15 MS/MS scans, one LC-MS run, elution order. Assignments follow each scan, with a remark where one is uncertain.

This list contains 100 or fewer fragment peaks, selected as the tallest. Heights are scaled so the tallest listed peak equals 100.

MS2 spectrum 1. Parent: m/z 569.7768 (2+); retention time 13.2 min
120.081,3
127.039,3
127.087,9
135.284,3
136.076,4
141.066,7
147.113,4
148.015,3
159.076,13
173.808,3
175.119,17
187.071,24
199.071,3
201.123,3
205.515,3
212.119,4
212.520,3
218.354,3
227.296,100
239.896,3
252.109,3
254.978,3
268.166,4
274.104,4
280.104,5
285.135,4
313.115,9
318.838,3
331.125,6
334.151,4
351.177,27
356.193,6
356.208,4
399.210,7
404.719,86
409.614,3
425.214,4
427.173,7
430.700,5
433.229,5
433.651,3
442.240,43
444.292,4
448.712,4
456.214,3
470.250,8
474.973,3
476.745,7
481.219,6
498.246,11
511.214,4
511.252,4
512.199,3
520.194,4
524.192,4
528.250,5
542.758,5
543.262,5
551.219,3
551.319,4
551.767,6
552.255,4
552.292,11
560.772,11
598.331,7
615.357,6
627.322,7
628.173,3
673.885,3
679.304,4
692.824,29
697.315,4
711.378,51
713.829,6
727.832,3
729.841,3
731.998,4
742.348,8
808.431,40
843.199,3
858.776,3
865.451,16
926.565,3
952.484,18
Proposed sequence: GESGPP[Oxidation]GVP[Oxidation]GPR
Probability: 70%
Close rivals: another sequence or form (confidence 30%)
Observed mass: 1137.539 Da
Explained peaks: y1+ 175.119, y4+ 442.240, y6+ 598.331, y7+ 711.378, y7++ 356.193, y8+ 808.431, y8++ 404.719, y9+ 865.451, y9++ 433.229, y10+ 952.484, y10++ 476.745, b2+ 187.071, b3+ 274.104, b4+ 331.125, b8+ 697.315, y4-NH3+ 425.214, b4-H2O+ 313.115, b8-H2O+ 679.304, a2+ 159.076, parent-H2O++ 560.772

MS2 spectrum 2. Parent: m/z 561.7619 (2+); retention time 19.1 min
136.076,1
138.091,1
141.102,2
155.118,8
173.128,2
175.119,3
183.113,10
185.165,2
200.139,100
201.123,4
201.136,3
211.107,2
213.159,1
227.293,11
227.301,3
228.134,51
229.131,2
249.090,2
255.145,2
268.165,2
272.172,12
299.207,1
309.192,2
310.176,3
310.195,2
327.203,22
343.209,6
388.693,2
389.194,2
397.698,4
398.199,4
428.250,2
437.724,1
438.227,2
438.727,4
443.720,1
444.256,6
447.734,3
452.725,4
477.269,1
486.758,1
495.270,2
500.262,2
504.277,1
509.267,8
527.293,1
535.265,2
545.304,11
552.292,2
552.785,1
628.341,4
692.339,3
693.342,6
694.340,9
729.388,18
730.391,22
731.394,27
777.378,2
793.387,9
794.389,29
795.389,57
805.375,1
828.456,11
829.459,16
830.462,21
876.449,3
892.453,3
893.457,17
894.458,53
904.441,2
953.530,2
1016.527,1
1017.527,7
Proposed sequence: no confident match
Observed mass: 1121.509 Da

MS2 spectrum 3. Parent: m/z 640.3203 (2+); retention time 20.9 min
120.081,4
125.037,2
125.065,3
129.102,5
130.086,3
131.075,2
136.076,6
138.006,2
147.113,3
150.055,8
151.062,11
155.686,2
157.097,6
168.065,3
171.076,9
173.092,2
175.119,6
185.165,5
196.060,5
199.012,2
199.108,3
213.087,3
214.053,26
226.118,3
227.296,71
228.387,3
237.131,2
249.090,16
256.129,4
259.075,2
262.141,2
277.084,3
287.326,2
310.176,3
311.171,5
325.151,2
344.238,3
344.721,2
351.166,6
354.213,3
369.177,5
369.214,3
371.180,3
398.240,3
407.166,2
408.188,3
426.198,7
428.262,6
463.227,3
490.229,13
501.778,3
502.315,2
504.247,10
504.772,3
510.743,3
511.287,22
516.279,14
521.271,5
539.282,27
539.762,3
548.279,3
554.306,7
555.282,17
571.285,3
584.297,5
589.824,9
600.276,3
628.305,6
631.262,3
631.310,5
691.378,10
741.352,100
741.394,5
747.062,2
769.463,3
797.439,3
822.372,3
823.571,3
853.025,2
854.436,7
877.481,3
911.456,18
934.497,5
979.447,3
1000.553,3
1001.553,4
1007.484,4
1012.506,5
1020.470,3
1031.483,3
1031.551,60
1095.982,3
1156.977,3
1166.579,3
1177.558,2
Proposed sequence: TM[Oxidation]PGSVGPQVYK
Probability: 99%
Bonds covered: 6 of 11
Taxon: Homo sapiens
Observed mass: 1278.626 Da
Explained peaks: y1+ 147.113, y2+ 310.176, y6+ 691.378, y8+ 877.481, y9+ 934.497, y10+ 1031.551, y10++ 516.279, b2+ 249.090, y1-H2O+ 129.102, y1-NH3+ 130.086, b5-CH4SO+ 426.198, parent-H2O++ 631.310, Imm-Y 136.076

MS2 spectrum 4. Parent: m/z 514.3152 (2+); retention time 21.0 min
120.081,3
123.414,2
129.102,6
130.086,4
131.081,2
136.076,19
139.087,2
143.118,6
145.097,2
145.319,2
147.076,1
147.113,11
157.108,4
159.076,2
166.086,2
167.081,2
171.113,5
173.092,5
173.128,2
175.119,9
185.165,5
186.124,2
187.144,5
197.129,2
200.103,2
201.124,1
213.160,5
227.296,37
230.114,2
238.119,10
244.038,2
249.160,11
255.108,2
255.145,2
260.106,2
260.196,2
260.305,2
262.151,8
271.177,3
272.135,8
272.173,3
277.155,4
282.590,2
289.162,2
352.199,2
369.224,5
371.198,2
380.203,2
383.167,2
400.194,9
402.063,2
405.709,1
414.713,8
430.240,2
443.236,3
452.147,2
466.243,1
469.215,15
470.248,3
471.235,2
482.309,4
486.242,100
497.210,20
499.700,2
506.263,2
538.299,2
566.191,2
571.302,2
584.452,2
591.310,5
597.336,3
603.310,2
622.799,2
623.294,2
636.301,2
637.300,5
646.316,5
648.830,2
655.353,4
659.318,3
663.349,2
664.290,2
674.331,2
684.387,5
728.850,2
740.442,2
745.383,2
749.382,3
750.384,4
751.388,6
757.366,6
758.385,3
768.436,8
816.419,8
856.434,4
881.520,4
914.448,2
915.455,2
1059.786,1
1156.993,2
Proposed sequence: RDQAIALLK
Probability: 80%
Close rivals: another sequence or form (confidence 20%)
Observed mass: 1026.616 Da
Explained peaks: y1+ 147.113, y2+ 260.196, b2+ 272.135, b3+ 400.194, b4+ 471.235, b6+ 655.353, b7+ 768.436, b8+ 881.520, y1-H2O+ 129.102, y1-NH3+ 130.086, b2-NH3+ 255.108, b3-NH3+ 383.167, a4+ 443.236, a7+ 740.442

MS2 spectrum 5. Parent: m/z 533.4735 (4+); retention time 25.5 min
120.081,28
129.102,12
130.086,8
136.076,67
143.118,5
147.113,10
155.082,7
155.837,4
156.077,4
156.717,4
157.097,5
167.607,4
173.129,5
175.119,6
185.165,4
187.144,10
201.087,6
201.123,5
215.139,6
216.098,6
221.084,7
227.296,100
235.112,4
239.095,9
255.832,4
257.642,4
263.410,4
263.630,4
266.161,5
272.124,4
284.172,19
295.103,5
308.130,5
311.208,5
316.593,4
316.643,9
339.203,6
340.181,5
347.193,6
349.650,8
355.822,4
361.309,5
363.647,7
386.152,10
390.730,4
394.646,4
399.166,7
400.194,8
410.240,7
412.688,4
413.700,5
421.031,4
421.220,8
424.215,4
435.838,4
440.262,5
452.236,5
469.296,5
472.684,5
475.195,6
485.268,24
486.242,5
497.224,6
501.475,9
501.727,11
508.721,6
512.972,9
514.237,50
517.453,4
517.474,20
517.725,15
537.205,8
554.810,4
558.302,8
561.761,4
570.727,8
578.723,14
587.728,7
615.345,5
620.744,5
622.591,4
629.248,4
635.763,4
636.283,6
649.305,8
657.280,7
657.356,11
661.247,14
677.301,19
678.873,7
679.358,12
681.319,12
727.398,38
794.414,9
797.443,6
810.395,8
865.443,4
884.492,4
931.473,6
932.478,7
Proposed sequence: PSQMEHAM[Dioxidation]ETM[Oxidation]MFTFHK
Probability: 20%
Close rivals: PSQM[Dioxidation]EHAMETM[Oxidation]MFTFHK (confidence 15%); another sequence or form (confidence 65%)
Observed mass: 2129.865 Da
Explained peaks, assuming the first: y1+ 147.113, y2+ 284.172, y5+ 679.358, y5++ 340.181, y6+ 810.395, b8++ 472.684, b9++ 537.205, b10++ 587.728, b11++ 661.247, y1-H2O+ 129.102, y1-NH3+ 130.086, y2-H2O+ 266.161, y4-H2O++ 257.642, b10-H2O++ 578.723, a2+ 157.097, parent-CH4SO++++ 517.474, Imm-F 120.081, parent-CH4SO++++ isotope 517.725

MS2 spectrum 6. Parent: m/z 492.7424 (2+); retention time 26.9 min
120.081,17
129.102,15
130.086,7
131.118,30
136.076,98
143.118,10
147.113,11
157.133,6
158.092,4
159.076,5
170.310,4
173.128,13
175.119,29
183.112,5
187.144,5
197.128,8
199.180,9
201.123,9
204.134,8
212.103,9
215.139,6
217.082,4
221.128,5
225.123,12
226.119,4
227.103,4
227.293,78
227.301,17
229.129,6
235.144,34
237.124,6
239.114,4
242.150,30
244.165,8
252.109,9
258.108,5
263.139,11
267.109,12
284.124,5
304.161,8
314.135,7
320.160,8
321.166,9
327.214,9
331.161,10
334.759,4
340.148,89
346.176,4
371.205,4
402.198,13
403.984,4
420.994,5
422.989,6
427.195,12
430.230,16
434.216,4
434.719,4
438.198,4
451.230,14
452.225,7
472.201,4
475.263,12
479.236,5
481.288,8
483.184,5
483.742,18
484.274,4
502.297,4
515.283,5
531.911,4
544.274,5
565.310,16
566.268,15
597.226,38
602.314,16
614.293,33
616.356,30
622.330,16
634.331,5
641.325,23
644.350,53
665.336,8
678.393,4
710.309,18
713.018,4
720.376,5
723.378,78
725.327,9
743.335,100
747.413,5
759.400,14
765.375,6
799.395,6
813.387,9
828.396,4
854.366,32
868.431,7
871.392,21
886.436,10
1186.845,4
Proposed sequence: LQEYFER
Probability: 99%
Bonds covered: 6 of 6
Taxon: Homo sapiens
Observed mass: 983.470 Da
Explained peaks: y1+ 175.119, y2+ 304.161, y3+ 451.230, y4+ 614.293, y5+ 743.335, y6+ 871.392, b2+ 242.150, y1-NH3+ 158.092, y5-H2O+ 725.327, y6-NH3+ 854.366, y6-H2O++ 427.195, b2-NH3+ 225.123, parent-H2O++ 483.742, Imm-F 120.081, Imm-Y 136.076

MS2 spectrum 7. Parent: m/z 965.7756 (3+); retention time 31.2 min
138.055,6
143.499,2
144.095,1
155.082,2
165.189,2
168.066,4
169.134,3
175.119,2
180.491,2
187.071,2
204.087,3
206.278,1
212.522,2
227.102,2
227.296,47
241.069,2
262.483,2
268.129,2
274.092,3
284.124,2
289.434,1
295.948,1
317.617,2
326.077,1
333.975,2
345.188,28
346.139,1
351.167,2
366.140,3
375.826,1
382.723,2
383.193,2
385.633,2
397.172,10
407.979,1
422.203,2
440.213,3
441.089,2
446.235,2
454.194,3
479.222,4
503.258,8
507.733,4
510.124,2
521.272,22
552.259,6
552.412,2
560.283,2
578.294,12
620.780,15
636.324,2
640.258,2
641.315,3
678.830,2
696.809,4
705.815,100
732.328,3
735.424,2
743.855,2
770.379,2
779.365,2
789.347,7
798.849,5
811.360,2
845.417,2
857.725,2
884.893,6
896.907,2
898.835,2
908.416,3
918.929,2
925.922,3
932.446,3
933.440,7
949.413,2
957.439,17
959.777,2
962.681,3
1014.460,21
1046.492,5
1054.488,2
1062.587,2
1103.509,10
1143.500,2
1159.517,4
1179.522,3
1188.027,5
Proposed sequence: GPP[Oxidation]GPVGPP[Oxidation]GSNGPVGEP[Oxidation]GPEGPAGNDGTP[Oxidation]GR
Probability: 70%
Close rivals: another sequence or form (confidence 30%)
Observed mass: 2894.305 Da
Explained peaks: y1+ 175.119, y3+ 345.188, y4+ 446.235, y5+ 503.258, y7+ 732.328, y8+ 789.347, y10+ 957.439, y10++ 479.222, y11+ 1014.460, y11++ 507.733, y12+ 1143.500, y13++ 620.780, y15++ 705.815, y17++ 798.849, y19++ 896.907, y25++ 1159.517, y26++ 1188.027, b2+ 155.082, b3+ 268.129, b5+ 422.203, b6+ 521.272, b7+ 578.294, b10+ 845.417, b11+ 932.446, b12+ 1046.492, b13+ 1103.509, y15-H2O++ 696.809, y26-NH3++ 1179.522, b7-H2O+ 560.283, b9-H2O+ 770.379, parent-H2O+++ 959.777, internal-GE 187.071, internal-PE 227.102, internal-GPE 284.124, internal-PVGE 383.193, internal-EP[Oxidation]GP 397.172, internal-P[Oxidation]GPEG 454.194

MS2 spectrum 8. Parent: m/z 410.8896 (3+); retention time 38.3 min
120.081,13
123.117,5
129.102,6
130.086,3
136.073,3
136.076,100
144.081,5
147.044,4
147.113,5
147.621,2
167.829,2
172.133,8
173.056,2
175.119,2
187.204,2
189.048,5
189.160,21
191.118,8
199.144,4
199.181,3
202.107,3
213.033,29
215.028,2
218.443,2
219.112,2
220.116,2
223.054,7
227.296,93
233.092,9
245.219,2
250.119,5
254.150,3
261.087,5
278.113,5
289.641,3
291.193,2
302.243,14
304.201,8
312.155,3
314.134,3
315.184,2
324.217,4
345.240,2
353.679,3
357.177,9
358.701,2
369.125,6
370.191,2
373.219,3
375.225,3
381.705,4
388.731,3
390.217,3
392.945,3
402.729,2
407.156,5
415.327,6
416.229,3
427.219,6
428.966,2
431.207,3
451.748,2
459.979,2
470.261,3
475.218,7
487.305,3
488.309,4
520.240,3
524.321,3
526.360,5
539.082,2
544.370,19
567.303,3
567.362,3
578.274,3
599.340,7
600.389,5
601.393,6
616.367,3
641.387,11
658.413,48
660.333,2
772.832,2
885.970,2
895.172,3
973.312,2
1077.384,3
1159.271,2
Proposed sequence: PTDILLFHM[Oxidation]K
Probability: 40%
Close rivals: another sequence or form (confidence 60%)
Observed mass: 1229.647 Da
Explained peaks: y1+ 147.113, y3+ 431.207, y4+ 578.274, y4++ 289.641, y6++ 402.729, y9++ 567.303, b3+ 314.134, b4+ 427.219, y1-H2O+ 129.102, y1-NH3+ 130.086, Imm-F 120.081

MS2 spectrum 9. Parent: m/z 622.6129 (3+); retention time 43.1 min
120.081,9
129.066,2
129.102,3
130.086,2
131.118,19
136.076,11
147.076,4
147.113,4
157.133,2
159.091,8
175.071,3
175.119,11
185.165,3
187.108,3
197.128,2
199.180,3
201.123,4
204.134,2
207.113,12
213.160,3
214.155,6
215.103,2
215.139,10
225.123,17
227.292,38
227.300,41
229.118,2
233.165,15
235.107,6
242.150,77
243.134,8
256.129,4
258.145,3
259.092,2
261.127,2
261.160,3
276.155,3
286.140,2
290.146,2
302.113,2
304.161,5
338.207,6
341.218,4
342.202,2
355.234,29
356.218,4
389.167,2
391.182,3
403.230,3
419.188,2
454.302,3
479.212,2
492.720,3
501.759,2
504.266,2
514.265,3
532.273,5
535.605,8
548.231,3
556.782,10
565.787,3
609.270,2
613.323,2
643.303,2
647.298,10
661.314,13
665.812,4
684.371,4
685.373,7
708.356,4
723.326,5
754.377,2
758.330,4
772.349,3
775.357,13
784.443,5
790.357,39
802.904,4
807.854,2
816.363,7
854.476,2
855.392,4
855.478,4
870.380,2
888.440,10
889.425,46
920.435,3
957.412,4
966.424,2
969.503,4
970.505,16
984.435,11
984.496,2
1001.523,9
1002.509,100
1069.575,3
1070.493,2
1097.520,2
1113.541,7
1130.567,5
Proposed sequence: AYWDIM[Oxidation]ISNHQNSN[Deamidated]R
Probability: 70%
Close rivals: AYWDIM[Oxidation]ISN[Deamidated]HQNSNR (confidence 10%); another sequence or form (confidence 20%)
Observed mass: 1864.817 Da
Explained peaks, assuming the first: y1+ 175.119, y2+ 290.146, y7+ 870.380, y8+ 957.412, y8++ 479.212, y9+ 1070.493, y10++ 609.270, y11++ 665.812, y12++ 723.326, y13++ 816.363, b2+ 235.107, y13-NH3++ 807.854, a2+ 207.113, Imm-Y 136.076, Imm-W 159.091

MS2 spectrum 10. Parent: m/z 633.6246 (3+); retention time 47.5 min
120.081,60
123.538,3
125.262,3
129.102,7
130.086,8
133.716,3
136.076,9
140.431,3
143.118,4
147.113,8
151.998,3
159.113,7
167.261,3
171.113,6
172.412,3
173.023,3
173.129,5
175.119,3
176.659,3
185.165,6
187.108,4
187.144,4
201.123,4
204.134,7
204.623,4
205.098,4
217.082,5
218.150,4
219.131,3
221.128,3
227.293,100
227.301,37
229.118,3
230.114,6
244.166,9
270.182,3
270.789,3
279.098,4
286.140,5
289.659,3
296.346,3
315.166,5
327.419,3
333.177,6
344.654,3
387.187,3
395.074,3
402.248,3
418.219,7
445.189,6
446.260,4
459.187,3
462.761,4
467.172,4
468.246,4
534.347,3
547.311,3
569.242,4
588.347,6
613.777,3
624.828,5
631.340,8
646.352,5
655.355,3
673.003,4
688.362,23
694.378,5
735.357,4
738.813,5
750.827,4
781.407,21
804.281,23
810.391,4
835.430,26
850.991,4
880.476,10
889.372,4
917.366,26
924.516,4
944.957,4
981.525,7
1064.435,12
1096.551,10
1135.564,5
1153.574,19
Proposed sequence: TEH[Oxidation]GSEM[Oxidation]LFFGNAIEGK
Probability: 70%
Close rivals: another sequence or form (confidence 30%)
Observed mass: 1897.852 Da
Explained peaks: y1+ 147.113, y2+ 204.134, y3+ 333.177, y4+ 446.260, y6+ 631.340, y7+ 688.362, y8+ 835.430, y8++ 418.219, b7+ 804.281, b8+ 917.366, b8++ 459.187, b9+ 1064.435, y1-H2O+ 129.102, y1-NH3+ 130.086, y2-NH3+ 187.108, y3-H2O+ 315.166, a8+ 889.372, Imm-F 120.081

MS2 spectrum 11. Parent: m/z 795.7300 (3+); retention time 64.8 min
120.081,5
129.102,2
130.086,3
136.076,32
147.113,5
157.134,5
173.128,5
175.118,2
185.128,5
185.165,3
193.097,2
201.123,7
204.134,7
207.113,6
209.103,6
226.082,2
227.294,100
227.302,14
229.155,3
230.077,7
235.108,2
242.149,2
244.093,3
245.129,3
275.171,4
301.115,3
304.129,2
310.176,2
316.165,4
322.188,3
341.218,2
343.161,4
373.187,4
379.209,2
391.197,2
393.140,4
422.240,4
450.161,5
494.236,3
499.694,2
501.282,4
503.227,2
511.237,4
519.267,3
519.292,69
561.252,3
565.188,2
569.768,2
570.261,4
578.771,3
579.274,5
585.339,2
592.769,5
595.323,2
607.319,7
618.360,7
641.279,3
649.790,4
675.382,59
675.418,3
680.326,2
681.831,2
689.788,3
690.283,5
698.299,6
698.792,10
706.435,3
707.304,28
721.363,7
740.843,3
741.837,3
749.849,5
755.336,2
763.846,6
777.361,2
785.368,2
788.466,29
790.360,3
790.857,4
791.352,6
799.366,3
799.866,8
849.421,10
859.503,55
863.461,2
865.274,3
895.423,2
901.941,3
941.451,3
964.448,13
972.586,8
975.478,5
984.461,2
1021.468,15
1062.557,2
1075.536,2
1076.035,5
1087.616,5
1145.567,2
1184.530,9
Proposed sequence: AHLGDLNQDGYNDIAIGVPFAGK
Probability: 99%
Bonds covered: 21 of 22
Taxon: Homo sapiens
Observed mass: 2384.168 Da
Explained peaks: y1+ 147.113, y2+ 204.134, y3+ 275.171, y4+ 422.240, y5+ 519.292, y6+ 618.360, y7+ 675.382, y8+ 788.466, y9+ 859.503, y10+ 972.586, y11+ 1087.616, b2+ 209.103, b3+ 322.188, b4+ 379.209, b5+ 494.236, b6+ 607.319, b7+ 721.363, b8+ 849.421, b9+ 964.448, b10+ 1021.468, b10++ 511.237, b11+ 1184.530, b11++ 592.769, b12++ 649.790, b13++ 707.304, b14++ 763.846, b15++ 799.366, y1-H2O+ 129.102, y1-NH3+ 130.086, b12-NH3++ 641.279, b13-H2O++ 698.299, b13-NH3++ 698.792, b14-NH3++ 755.336, b15-H2O++ 790.360, b15-NH3++ 790.857, internal-IA-CO 157.134, internal-IA 185.128, internal-ND 230.077, internal-AIG 242.149, internal-QD 244.093, internal-PF 245.129, internal-QDG 301.115, internal-PFA 316.165, internal-AIGV 341.218, internal-DLN 343.161, internal-PFAG 373.187, internal-YND 393.140, internal-DGYN 450.161, Imm-F 120.081, Imm-Y 136.076, b15-NH3++ isotope 791.352

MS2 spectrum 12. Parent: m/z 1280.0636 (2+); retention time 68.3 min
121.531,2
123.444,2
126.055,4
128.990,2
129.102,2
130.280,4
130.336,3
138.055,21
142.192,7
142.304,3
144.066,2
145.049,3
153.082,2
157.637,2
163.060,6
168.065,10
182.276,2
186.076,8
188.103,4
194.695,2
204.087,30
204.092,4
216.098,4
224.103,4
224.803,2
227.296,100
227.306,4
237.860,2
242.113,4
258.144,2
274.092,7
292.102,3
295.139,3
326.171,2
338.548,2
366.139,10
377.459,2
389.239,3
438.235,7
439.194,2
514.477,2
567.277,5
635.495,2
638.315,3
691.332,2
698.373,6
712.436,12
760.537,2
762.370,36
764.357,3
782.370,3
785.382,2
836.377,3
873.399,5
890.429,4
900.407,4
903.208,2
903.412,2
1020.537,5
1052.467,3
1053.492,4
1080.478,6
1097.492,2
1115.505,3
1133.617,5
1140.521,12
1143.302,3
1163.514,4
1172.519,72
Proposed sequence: NTPSGPVEAFDFDEYQPEM[Oxidation]LEK
Probability: 75%
Close rivals: NTPSGPVEAFDFDEYQP[Oxidation]EMLEK (confidence 15%)
Taxon: Homo sapiens
Observed mass: 2558.113 Da
Explained peaks, assuming the first: y3+ 389.239, y6+ 762.370, y7+ 890.429, y8+ 1053.492, y18++ 1080.478, y20++ 1172.519, b2+ 216.098, b8+ 782.370, b11+ 1115.505, y1-H2O+ 129.102, y2-H2O+ 258.144, y6-CH4SO+ 698.373, y7-NH3+ 873.399, y20-CH4SO++ 1140.521, y20-H2O++ 1163.514, b3-H2O+ 295.139, b5-H2O+ 439.194, b8-H2O+ 764.357, b9-NH3+ 836.377, b11-H2O+ 1097.492, a2+ 188.103, internal-PSG-H2O 224.103, internal-PSG 242.113, internal-PVE 326.171, internal-PSGPV 438.235, internal-PSGPVE 567.277

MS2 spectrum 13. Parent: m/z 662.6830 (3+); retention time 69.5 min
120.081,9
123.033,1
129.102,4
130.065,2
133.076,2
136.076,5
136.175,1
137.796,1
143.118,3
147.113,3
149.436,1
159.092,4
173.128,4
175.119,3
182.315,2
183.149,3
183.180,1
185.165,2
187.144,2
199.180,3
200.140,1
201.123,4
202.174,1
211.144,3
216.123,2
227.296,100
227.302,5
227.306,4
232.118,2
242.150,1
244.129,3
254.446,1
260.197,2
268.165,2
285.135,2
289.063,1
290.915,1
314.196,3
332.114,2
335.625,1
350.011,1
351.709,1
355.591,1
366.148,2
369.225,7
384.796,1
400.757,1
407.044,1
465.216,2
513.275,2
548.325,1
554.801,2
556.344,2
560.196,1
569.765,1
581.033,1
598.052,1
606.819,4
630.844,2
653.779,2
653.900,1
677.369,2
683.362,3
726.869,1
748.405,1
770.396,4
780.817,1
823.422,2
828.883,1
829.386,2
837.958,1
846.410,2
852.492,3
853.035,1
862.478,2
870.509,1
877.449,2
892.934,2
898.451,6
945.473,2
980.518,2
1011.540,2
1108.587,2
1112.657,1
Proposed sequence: FAM[Oxidation]VVIAEPLQSWQPPR at M+1
Probability: 99%
Bonds covered: 11 of 16
Taxon: Homo sapiens
Observed mass: 1985.027 Da (M+1 peak)
Explained peaks: y1+ 175.119, y3+ 369.225, y5+ 683.362, y6+ 770.396, y7+ 898.451, y8+ 1011.540, y9+ 1108.587, y9++ 554.801, b3+ 366.148, b4+ 465.216, b6+ 677.369, b7+ 748.405, b8+ 877.449, Imm-F 120.081, Imm-W 159.092

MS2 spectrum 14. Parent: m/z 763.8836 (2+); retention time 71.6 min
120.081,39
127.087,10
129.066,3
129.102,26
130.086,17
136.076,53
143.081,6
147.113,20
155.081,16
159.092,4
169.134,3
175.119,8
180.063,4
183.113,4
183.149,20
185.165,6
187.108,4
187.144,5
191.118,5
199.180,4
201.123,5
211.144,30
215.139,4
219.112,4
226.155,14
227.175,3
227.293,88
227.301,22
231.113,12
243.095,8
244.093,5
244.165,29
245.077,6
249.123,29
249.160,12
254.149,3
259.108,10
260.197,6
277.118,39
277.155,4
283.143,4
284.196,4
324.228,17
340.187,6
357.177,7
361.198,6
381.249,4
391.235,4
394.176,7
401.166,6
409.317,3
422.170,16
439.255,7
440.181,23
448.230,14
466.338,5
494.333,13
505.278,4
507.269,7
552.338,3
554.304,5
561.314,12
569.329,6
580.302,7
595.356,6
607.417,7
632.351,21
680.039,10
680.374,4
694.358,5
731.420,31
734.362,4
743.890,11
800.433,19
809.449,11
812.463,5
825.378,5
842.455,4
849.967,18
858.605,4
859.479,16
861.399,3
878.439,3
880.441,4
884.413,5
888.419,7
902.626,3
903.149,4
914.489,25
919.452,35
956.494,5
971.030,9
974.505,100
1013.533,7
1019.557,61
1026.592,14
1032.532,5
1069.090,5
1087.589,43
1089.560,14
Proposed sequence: EFYLDQVALSWR
Probability: 99%
Bonds covered: 10 of 11
Taxon: Homo sapiens
Observed mass: 1525.753 Da
Explained peaks: y1+ 175.119, y2+ 361.198, y3+ 448.230, y4+ 561.314, y5+ 632.351, y6+ 731.420, y7+ 859.479, y8+ 974.505, y9+ 1087.589, b2+ 277.118, b3+ 440.181, y7-NH3+ 842.455, y8-H2O+ 956.494, b2-H2O+ 259.108, b3-H2O+ 422.170, a2+ 249.123, internal-VAL 284.196, internal-LDQ 357.177, Imm-F 120.081, Imm-Y 136.076, Imm-W 159.092

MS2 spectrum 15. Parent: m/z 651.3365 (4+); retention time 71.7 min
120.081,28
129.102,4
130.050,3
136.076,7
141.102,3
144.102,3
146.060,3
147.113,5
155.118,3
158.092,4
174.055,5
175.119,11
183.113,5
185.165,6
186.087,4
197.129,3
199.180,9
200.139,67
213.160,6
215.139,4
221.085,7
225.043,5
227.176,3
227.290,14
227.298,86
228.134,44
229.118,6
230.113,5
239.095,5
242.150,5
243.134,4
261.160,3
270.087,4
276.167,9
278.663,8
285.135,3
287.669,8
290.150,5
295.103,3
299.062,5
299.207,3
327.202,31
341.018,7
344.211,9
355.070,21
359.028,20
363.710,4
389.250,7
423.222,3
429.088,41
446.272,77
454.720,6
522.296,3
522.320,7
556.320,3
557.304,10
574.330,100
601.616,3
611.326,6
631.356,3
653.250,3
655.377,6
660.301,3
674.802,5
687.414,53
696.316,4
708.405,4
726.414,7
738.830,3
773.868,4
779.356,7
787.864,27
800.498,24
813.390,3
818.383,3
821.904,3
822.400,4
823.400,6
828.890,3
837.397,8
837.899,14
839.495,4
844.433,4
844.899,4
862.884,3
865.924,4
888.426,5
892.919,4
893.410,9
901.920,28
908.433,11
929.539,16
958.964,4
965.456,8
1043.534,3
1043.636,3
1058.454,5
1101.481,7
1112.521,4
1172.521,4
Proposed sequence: NLVW[Trp->Kynurenin]NAGALHYSDEVEIIQGLTR
Probability: 85%
Close rivals: another sequence or form (confidence 15%)
Bonds covered: 12 of 22
Taxon: Homo sapiens
Observed mass: 2601.317 Da
Explained peaks: y1+ 175.119, y2+ 276.167, y3+ 389.250, y4+ 446.272, y5+ 574.330, y5++ 287.669, y6+ 687.414, y6++ 344.211, y7+ 800.498, y8+ 929.539, y19++ 1043.534, b2+ 228.134, b3+ 327.202, b14++ 787.864, b15++ 837.397, b16++ 901.920, y1-NH3+ 158.092, y5-H2O+ 556.320, y5-NH3+ 557.304, y5-H2O++ 278.663, y14-NH3++ 821.904, b8-NH3+ 813.390, b14-NH3++ 779.356, b15-NH3++ 828.890, b16-H2O++ 892.919, b16-NH3++ 893.410, a2+ 200.139, a3+ 299.207, internal-LV-CO 185.165, internal-NA 186.087, internal-LT-H2O 197.129, internal-II-CO 199.180, internal-LV 213.160, internal-LT 215.139, internal-II 227.176, internal-EV 229.118, internal-IQ 242.150, internal-EI 243.134, internal-VW[Trp->Kynurenin] 290.150, Imm-Y 136.076, y14-NH3++ isotope 822.400, b15++ isotope 837.899

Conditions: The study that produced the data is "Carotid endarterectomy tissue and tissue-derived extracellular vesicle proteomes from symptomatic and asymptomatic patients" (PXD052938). The sample under study is from Homo sapiens. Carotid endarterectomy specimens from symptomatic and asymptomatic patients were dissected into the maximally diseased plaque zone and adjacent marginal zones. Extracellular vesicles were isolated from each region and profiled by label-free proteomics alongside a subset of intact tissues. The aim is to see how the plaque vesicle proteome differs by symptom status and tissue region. The peptides come from proteins digested with trypsin. Acquisition details: instrument Orbitrap Exploris 480, fragmentation HCD.